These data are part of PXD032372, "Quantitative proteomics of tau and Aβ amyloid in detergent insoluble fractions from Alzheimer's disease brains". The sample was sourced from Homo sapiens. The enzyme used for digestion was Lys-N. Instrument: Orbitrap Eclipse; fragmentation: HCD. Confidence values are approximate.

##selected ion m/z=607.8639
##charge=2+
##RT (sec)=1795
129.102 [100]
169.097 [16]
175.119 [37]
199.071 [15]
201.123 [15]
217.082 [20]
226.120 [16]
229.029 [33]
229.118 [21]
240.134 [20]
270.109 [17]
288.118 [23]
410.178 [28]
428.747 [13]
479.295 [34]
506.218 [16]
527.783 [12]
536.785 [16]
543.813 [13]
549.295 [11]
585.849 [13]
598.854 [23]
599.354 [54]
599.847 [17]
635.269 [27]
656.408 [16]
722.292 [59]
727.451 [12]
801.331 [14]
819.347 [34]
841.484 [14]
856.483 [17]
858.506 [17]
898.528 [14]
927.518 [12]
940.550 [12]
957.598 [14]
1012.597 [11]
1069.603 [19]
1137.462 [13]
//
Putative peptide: KEVAELTRLR
Confidence: 99%
Close rivals: none found
Modifications: none; Precursor error: -0.8 ppm; Intensity explained: 30%; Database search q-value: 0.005; Organism: Homo sapiens; Residues the ladder does not order: A4-R8
Assignments: p-NH3++ = 599.354 | y1 = 175.119 | y8++ = 479.295 | p-H2O++ = 598.854 | b2-H2O = 240.134 | y9-NH3 = 1069.603 | y7 = 858.506 | y8 = 957.598 | y7-NH3 = 841.484 | y9++ = 543.813 | b8 = 927.518 | y8-NH3 = 940.550
Probable co-eluting peptide: KKLIAGAESPQPASGSSPSEEDRS, 4+, precursor 607.80. Ions: y4 = 506.218 | y6 = 722.292 | y7 = 819.347 | b9 = 898.528 | y11 = 1137.462